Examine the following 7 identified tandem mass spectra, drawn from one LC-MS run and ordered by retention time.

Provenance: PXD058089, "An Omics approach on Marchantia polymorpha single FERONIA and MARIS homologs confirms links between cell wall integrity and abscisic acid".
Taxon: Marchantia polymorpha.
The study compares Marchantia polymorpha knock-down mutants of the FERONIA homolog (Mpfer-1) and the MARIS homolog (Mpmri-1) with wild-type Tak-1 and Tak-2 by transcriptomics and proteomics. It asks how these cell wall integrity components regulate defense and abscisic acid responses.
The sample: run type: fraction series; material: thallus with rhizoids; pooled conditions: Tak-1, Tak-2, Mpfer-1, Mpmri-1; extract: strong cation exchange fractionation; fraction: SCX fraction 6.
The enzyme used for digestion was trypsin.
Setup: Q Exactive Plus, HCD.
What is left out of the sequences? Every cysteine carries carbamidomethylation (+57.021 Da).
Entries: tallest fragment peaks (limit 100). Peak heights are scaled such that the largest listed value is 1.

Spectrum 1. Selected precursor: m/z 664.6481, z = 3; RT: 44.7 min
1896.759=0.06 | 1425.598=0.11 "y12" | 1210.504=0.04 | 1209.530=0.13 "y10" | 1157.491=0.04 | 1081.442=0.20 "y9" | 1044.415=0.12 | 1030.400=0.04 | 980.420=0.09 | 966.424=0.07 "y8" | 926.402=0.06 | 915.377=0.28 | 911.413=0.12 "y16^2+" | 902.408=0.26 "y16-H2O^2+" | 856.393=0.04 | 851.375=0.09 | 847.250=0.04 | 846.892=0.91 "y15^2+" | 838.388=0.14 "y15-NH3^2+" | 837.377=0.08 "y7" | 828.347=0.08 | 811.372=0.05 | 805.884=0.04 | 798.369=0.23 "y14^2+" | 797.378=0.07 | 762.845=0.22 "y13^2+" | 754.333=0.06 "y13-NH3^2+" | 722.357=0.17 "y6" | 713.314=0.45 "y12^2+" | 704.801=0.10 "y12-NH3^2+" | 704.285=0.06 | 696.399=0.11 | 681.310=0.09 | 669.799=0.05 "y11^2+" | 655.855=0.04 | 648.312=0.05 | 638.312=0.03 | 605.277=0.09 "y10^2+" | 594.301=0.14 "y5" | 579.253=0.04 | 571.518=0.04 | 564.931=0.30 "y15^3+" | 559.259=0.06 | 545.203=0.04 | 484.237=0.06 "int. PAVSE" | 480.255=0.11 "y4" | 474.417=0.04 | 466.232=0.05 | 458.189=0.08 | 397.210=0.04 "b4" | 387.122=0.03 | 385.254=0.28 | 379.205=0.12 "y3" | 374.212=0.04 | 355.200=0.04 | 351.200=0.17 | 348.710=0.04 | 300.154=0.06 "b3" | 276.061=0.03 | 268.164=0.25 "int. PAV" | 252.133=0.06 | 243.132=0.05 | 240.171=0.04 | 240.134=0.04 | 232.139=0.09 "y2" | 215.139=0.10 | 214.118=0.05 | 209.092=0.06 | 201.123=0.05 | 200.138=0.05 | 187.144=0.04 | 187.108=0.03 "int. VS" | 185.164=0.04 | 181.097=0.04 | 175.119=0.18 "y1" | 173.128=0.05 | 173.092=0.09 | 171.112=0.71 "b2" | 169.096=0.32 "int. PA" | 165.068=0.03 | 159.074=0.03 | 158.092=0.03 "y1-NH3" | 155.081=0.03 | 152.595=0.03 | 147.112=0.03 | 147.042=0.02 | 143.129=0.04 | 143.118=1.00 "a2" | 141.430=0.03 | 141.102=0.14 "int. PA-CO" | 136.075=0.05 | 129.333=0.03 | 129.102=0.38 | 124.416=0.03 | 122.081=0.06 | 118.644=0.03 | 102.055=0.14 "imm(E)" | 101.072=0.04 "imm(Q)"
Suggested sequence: AVEPAVSEKDEDQNTFGR
Conf.: very high
Share of listed intensity explained: 64%
Cleavages seen: 16 of 17

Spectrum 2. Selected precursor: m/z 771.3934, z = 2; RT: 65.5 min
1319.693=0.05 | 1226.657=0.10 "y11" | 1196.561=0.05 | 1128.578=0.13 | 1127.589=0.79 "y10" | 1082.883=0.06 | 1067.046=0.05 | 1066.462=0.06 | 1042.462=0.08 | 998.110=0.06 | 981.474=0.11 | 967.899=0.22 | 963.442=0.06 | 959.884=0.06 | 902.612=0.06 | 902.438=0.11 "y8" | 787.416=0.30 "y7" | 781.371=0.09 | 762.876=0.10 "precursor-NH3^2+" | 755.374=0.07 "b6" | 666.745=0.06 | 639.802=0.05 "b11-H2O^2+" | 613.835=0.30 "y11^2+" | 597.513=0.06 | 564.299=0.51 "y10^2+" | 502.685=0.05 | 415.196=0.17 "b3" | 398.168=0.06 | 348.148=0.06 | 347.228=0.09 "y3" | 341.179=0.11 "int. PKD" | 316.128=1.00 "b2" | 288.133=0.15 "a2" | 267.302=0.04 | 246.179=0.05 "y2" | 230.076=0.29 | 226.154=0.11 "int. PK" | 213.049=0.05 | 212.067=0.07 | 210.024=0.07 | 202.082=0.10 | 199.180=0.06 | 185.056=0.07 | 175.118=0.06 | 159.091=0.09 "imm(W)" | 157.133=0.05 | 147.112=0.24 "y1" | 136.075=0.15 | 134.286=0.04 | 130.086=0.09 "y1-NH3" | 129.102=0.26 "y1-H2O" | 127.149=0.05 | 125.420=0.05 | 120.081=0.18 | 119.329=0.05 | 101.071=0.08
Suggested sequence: WEVPKDPDEVTVK
Conf.: very high
Share of listed intensity explained: 62%
Cleavages seen: 7 of 12

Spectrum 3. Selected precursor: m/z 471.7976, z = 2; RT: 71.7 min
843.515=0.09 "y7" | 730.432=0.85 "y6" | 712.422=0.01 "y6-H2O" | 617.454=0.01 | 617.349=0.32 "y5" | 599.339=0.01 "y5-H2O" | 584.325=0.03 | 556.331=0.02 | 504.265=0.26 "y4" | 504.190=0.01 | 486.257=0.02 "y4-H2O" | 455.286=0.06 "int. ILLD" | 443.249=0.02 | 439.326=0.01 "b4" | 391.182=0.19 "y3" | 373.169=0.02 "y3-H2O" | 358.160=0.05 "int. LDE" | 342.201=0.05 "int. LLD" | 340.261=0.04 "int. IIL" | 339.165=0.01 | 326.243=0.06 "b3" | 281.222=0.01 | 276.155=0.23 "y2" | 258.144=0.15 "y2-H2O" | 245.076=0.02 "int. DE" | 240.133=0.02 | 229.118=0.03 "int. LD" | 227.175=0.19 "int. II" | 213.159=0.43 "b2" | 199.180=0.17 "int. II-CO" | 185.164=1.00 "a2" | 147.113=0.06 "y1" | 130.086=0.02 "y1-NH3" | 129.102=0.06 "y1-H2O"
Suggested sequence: VIILLDEK
Conf.: very high
Share of listed intensity explained: 97%
Cleavages seen: 7 of 7

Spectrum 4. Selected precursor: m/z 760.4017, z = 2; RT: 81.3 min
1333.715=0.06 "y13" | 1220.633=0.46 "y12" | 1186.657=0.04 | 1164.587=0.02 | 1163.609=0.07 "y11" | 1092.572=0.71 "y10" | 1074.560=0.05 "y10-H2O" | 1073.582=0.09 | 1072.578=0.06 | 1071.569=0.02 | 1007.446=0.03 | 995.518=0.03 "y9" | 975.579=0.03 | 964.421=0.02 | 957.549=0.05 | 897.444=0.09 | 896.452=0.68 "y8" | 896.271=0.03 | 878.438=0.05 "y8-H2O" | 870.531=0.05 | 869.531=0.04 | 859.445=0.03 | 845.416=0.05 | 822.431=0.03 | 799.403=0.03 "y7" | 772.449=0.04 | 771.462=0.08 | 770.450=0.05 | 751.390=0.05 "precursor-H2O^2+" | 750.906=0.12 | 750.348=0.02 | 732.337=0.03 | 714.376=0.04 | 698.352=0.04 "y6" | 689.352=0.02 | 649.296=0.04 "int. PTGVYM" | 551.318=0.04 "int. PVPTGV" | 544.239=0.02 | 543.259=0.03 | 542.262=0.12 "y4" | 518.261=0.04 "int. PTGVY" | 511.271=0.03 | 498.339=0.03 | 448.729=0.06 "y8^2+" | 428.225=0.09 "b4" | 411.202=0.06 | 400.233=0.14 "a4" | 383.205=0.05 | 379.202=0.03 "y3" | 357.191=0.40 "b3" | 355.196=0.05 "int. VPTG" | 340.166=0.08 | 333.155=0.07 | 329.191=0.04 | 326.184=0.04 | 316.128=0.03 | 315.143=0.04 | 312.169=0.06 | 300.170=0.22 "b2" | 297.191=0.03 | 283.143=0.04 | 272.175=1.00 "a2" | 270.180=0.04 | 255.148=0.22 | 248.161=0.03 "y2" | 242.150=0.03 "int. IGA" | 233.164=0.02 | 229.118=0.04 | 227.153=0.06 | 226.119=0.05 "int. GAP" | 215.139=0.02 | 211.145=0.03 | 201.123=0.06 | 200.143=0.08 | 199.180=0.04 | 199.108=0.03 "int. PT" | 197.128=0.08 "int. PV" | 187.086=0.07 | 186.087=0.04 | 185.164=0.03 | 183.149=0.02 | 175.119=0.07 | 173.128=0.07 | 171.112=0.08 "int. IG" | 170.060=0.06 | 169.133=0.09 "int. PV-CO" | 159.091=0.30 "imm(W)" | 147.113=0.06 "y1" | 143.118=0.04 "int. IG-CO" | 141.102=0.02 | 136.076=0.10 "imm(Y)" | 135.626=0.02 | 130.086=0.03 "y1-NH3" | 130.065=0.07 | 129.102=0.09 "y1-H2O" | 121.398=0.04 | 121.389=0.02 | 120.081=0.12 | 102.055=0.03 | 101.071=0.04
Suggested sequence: WIGAPVPTGVYMTK
Conf.: very high
Share of listed intensity explained: 64%
Cleavages seen: 12 of 13

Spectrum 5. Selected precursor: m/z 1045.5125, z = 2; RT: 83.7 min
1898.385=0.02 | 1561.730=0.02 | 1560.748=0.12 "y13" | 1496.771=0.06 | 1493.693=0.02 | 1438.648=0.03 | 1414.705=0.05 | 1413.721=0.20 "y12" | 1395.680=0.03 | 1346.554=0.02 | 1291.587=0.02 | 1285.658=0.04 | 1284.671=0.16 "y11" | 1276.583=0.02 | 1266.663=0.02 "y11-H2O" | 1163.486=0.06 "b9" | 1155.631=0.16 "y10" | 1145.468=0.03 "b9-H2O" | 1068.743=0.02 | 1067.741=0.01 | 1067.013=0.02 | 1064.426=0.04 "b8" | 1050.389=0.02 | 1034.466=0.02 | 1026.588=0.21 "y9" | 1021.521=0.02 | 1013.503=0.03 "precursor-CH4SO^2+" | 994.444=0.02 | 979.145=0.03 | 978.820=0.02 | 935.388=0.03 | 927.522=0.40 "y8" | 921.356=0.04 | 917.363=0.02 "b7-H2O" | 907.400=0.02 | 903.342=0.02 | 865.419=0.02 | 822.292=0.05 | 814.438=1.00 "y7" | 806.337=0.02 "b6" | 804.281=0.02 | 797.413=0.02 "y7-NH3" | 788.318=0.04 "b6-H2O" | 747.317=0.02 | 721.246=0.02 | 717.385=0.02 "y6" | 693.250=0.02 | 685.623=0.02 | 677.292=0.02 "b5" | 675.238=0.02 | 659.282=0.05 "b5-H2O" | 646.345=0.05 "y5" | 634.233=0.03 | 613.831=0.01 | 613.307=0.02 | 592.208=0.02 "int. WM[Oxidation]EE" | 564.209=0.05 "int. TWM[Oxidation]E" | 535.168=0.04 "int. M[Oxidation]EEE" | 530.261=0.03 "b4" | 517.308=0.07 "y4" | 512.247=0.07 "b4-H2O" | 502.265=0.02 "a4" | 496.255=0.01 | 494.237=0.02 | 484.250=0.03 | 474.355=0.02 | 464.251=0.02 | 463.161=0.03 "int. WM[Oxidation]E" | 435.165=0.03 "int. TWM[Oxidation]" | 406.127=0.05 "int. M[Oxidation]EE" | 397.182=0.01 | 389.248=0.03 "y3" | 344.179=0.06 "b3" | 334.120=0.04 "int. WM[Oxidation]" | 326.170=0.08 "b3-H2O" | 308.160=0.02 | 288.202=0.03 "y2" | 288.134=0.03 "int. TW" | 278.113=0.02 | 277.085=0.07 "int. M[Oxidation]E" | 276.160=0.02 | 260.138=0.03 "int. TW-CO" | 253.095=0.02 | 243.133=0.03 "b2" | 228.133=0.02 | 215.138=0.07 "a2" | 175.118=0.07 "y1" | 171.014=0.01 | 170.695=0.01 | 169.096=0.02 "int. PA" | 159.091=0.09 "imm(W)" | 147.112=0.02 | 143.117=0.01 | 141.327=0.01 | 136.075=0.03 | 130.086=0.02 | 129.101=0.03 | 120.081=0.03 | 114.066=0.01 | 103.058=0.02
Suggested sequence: EITWM[Oxidation]EEEVLPAEQTLR
Conf.: very high
Share of listed intensity explained: 74%
Cleavages seen: 15 of 16

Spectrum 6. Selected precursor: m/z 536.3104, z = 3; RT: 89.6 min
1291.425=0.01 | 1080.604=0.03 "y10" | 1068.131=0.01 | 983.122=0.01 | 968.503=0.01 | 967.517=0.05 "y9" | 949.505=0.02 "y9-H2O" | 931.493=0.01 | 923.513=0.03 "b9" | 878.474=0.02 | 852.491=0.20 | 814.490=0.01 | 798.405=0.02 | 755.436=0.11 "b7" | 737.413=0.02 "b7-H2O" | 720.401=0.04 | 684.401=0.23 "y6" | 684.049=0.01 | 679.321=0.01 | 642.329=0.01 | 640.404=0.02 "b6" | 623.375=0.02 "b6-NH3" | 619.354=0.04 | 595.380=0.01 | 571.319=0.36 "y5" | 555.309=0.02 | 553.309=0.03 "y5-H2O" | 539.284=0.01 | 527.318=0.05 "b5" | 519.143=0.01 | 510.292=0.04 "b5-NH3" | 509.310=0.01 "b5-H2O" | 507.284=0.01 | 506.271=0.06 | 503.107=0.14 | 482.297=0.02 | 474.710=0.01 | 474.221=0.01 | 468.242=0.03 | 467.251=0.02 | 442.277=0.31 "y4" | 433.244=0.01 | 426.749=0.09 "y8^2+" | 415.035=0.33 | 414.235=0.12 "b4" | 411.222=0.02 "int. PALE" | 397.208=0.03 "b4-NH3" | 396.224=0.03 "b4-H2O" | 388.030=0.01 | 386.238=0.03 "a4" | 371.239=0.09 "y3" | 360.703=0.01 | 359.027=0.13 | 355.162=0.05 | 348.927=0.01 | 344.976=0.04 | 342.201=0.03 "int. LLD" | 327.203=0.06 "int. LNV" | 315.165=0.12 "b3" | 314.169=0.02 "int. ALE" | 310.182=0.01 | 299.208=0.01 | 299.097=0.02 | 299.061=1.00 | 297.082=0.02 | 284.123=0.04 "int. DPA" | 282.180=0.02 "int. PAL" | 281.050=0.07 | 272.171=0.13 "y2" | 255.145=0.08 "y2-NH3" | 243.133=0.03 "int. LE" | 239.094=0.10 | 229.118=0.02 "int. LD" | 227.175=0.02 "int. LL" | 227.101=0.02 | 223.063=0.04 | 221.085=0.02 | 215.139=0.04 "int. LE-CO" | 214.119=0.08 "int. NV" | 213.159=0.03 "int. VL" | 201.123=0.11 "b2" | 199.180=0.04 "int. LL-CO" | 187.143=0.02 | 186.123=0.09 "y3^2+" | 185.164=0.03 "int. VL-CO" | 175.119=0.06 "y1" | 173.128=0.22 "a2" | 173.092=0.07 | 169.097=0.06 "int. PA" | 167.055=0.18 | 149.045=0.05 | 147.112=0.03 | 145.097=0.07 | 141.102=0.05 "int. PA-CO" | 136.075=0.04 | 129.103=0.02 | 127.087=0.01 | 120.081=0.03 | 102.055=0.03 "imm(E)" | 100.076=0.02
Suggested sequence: SLNVLLDPALEAVPR
Conf.: very high
Share of listed intensity explained: 49%
Cleavages seen: 12 of 14

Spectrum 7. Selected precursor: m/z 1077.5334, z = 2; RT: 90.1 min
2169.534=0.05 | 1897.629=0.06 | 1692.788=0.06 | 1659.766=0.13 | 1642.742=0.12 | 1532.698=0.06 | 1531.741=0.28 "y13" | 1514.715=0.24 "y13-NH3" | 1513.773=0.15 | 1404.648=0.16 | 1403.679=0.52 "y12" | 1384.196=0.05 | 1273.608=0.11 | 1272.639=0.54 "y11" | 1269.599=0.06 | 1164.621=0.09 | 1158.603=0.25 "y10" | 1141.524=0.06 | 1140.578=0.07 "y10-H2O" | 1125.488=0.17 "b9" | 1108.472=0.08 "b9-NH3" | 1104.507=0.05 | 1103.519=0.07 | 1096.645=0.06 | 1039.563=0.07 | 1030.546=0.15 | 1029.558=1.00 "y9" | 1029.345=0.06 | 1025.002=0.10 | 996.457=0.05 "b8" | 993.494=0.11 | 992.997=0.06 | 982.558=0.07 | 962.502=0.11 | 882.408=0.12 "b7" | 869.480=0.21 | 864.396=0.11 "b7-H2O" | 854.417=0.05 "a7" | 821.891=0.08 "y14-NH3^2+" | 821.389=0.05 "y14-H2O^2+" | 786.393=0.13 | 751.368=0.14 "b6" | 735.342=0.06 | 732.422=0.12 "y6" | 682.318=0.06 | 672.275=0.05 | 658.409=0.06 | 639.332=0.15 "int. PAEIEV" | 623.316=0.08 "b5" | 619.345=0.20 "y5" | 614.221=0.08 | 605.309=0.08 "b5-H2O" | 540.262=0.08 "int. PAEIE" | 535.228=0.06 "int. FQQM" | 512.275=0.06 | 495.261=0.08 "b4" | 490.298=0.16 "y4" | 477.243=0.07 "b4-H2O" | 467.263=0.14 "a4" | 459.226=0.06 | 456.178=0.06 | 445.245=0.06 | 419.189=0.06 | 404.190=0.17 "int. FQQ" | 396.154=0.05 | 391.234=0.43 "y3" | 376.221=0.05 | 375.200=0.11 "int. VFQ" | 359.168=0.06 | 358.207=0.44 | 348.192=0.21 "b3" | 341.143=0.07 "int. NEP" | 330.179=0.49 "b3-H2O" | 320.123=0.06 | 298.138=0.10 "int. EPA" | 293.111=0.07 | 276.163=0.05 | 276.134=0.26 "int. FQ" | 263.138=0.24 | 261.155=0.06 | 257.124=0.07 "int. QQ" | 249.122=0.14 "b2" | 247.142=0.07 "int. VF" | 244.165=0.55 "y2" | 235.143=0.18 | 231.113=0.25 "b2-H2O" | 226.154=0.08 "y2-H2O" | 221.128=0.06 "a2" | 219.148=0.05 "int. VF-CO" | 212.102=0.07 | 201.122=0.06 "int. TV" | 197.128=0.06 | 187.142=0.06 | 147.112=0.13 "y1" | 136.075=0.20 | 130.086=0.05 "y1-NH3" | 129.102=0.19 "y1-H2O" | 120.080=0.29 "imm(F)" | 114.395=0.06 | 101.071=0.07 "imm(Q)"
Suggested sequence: FTVFQQMNEPAEIEVFPK
Conf.: very high
Share of listed intensity explained: 65%
Cleavages seen: 14 of 17